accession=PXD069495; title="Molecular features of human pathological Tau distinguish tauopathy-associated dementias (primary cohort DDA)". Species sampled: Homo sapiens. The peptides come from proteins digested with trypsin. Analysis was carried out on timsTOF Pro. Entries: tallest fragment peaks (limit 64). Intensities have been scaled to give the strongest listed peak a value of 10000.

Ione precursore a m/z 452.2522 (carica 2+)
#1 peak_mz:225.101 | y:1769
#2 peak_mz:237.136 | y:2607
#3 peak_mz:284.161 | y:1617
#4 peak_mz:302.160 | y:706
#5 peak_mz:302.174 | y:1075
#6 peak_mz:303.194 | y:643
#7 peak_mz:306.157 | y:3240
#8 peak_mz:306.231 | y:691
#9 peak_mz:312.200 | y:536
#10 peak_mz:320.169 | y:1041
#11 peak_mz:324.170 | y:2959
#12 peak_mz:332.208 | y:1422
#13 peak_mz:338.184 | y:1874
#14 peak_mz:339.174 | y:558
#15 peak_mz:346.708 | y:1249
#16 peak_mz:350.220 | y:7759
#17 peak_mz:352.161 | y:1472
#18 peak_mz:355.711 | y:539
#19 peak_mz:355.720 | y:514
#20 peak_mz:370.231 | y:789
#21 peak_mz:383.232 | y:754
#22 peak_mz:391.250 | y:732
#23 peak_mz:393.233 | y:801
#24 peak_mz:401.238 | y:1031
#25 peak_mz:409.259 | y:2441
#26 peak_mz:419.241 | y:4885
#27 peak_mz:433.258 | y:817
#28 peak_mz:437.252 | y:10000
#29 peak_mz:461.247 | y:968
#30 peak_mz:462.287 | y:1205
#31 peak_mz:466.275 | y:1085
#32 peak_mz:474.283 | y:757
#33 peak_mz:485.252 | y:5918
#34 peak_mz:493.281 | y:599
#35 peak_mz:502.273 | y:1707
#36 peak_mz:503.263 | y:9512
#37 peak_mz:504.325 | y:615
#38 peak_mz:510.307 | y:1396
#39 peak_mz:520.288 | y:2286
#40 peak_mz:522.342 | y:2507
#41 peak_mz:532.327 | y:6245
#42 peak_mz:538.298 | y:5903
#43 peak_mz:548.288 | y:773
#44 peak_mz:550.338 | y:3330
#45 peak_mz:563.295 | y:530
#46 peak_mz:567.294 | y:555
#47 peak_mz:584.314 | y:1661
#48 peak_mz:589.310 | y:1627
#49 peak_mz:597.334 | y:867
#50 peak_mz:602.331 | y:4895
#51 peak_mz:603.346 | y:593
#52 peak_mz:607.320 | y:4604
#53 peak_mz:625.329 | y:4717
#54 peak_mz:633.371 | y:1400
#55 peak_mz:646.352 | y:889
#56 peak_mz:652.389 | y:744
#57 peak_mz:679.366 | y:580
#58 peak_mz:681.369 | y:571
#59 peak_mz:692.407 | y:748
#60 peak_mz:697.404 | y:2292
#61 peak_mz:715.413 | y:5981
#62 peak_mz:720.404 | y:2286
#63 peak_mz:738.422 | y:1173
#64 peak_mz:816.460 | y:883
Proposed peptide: STLVHSLF (99%)
Mods: none | Formula: C42H66N10O12 | Calculated monoisotopic mass: 902.4862 Da | Share of listed intensity explained: 59% | Backbone bonds with an ion: 7 of 7 | Protein match: Septin-5 (SEPTIN5, Q99719) | Residues: 58-65 | Protein's organism: Homo sapiens | Precursor neutral mass: 902.490 Da
Peak assignments:
y_4	503.263
y_5	602.331
y_6	715.413
y_7	816.460
b_3	302.174
b_4	401.238
b_5	538.298
b_6	625.329
b_7	738.422
y_4-H2O	485.252
y_5-H2O	584.314
y_6-H2O	697.404
b_3-H2O	284.161
b_4-H2O	383.232
b_5-H2O	520.288
b_6-H2O	607.320
b_7-H2O	720.404
a_5	510.307
a_6	597.334
int(VH)	237.136
int(HSL)	338.184
int(LVH)	350.220
int(LVHS)	437.252